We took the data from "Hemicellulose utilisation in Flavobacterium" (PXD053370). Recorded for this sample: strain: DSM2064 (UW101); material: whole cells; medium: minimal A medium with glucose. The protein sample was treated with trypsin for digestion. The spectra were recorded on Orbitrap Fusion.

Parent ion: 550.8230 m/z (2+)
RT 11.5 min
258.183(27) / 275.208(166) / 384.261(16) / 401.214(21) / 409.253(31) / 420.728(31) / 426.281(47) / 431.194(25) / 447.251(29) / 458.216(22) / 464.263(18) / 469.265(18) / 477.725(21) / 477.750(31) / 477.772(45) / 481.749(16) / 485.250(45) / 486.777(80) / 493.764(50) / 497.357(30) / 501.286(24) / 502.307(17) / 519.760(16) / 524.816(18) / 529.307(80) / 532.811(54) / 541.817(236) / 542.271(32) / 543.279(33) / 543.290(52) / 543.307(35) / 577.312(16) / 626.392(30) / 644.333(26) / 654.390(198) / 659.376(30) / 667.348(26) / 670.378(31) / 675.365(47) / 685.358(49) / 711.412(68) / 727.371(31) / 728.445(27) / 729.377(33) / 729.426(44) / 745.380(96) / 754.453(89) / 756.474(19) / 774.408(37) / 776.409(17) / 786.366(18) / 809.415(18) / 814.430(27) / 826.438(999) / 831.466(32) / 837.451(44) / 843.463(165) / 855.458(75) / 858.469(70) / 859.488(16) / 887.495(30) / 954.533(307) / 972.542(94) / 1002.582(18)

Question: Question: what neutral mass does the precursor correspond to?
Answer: By the relation M = (m/z − 1.00728) × 2, M is 1099.631 Da.

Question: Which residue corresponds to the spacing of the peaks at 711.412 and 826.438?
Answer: The gap comes to 115.026. The residue that fits is aspartate (D), residue mass 115.027.

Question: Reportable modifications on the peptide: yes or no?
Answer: No reportable modification.

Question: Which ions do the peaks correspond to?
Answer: 275.208 is y2 +KK | 447.251 is y4 +GD | 675.365 is y6 +VE | 831.466 is y7 +R | 501.286 is y9^2 +GI | 426.281 is b4 | 654.390 is b6 +VE | 711.412 is b7 +G | 826.438 is b8 +D | 954.533 is b9 +K | 477.772 is b9^2 | 258.183 is y2-17 | 464.263 is y8-17^2 | 409.253 is b4-17 | 809.415 is b8-17 | 626.392 is a6 | 541.817 is p-18^2

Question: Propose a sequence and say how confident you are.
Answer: VGIRVEGDKK, 99%
Another precursor seems to contribute: DQLTDKPER, 2+, precursor 551.28. Ions: 401.214 is y3 | 529.307 is y4 | 644.333 is y5 | 745.380 is y6 | 858.469 is y7